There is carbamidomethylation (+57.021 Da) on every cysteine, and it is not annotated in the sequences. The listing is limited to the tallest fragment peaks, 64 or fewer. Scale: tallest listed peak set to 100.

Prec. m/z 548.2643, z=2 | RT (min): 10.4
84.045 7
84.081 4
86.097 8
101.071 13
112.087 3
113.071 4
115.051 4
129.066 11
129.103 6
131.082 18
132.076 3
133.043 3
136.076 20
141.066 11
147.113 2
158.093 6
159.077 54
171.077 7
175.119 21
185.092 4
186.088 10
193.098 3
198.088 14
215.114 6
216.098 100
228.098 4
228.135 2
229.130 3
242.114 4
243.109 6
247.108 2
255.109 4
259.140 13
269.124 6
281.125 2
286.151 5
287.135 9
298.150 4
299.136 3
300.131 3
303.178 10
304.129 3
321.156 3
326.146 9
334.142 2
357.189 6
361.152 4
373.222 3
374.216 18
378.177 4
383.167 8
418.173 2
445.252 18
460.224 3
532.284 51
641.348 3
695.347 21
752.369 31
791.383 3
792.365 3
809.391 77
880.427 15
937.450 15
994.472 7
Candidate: TGGAGGYSAAGAR - 0.99
Molecular formula: C44H70N16O17
Calculated mass: 1094.5105 Da
Mass error: +3.2 ppm
Share of listed intensity explained: 85%
Protein: Rabphilin 3A (RPH3A, A0ABI7YCX7)
Taxon: Felis catus
Order not fixed by the main ion series: G11-A12
Peak annotations:
101.071: internal GA-CO
112.087: imm. R-NH3
115.051: internal GG
129.066: internal GA
131.082: a2
136.076: imm. Y
141.066: b2-H2O
158.093: y1-NH3
159.077: b2
175.119: y1
186.088: internal GGA
198.088: b3-H2O
216.098: b3
229.130: y2-NH3
243.109: internal GGAG
259.140: a4
269.124: b4-H2O
286.151: y3-NH3
287.135: b4
303.178: y3
326.146: b5-H2O
357.189: y4-NH3
374.216: y4
383.167: b6-H2O
445.252: y5
460.224: y11-H2O++
532.284: y6
695.347: y7
752.369: y8
791.383: y9-H2O
792.365: y9-NH3
809.391: y9
880.427: y10
937.450: y11
994.472: y12

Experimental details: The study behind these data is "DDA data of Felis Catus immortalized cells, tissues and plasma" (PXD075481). The sample was sourced from Felis catus. Protease used: trypsin. Instrument used: Q Exactive HF. Fragmentation used: HCD.